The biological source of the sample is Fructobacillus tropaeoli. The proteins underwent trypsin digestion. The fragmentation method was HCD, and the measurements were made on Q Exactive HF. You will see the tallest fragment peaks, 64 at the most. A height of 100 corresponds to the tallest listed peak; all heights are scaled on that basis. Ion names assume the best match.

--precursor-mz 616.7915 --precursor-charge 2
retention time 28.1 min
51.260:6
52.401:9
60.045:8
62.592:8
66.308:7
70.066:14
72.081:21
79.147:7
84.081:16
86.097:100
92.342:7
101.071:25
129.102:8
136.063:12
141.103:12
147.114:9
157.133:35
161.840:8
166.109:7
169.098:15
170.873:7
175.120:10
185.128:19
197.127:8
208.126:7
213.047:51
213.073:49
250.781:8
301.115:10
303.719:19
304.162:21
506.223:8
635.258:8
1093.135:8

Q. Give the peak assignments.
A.
y1 +R: 175.120
y2 +E: 304.162
y4 +SD: 506.223
y5 +E: 635.258
b2 +LA: 185.128
a2: 157.133
internal DGQ: 301.115
S immonium: 60.045
L/I immonium: 86.097
Q immonium: 101.071

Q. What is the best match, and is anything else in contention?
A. LADGQIESDER - very strong, 99%